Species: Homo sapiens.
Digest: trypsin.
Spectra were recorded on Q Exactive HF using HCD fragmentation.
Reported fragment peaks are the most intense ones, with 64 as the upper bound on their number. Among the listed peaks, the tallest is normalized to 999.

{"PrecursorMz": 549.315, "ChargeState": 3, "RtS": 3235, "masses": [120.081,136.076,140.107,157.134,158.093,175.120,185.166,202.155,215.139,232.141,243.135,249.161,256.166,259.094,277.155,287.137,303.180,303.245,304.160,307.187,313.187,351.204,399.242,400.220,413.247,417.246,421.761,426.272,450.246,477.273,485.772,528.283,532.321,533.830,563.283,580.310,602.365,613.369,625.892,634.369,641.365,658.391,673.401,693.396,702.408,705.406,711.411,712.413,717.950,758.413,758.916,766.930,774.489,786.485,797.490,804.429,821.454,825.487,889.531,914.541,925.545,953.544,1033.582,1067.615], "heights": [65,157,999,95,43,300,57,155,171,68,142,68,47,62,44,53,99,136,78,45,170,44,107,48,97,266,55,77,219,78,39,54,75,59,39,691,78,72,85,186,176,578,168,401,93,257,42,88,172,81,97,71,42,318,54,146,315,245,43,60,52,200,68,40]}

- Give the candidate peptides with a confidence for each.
  LERELK[Propionyl]QLYLER (prob. 90%)

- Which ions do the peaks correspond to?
  175.120 y(1), 304.160 y(2), 417.246 y(3), 580.310 y(4), 693.396 y(5), 821.454 y(6), 702.408 y(10)++, 766.930 y(11)++, 243.135 b(2), 399.242 b(3), 528.283 b(4), 641.365 b(5), 825.487 b(6), 413.247 b(6)++, 953.544 b(7), 477.273 b(7)++, 158.093 y(1)-NH3, 287.137 y(2)-NH3, 400.220 y(3)-NH3, 563.283 y(4)-NH3, 804.429 y(6)-NH3, 758.413 y(11)-NH3++, 215.139 a(2), 613.369 a(5), 797.490 a(6), 925.545 a(7), 249.161 internal LY-CO, 277.155 internal LY, 313.187 internal K[Propionyl]Q, 426.272 internal LK[Propionyl]Q, 136.076 imm(Y), 758.916 y(11)-NH3++ 13C

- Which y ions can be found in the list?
  y1, y2, y3, y4, y5, y6, y10 and y11.

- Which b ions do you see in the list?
  b2, b3, b4, b5, b6 and b7.